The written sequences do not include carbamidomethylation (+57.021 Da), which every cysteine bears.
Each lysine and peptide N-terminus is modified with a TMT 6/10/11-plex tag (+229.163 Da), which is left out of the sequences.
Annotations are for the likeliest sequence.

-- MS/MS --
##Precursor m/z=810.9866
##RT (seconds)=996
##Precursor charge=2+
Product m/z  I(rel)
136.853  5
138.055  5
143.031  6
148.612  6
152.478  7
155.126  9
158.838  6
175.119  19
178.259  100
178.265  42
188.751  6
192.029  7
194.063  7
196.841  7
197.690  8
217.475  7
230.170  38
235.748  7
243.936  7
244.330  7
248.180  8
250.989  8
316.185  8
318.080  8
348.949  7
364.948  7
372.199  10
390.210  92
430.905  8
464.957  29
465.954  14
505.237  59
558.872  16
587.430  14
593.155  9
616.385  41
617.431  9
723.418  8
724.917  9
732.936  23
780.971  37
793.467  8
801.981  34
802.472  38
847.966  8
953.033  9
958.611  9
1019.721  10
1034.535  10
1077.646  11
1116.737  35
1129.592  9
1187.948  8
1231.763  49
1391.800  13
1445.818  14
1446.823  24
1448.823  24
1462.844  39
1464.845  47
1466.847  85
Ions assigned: {"175.119": "y1 +R", "390.210": "y3 +QS", "505.237": "y4 +D", "1034.535": "y7 +KGD", "587.430": "b1 +K", "1116.737": "b4 +KGD", "558.872": "b4++", "1231.763": "b5 +D", "616.385": "b5++", "372.199": "y3-H2O", "801.981": "precursor-H2O++", "802.472": "precursor-NH3++", "230.170": "cleaved tag"}
Best match: KKGDDQSR, moderate
Measured neutral mass: 1619.959 Da

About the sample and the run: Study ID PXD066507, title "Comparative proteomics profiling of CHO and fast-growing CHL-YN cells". The sample was taken from Cricetulus griseus. The sample: tmt channels: CHO-K1-IgG cells, CHL-YN-IgG cells, lung tissue (triplicates); fraction: 12. Protease: trypsin. Measured on Orbitrap Fusion Lumos (HCD).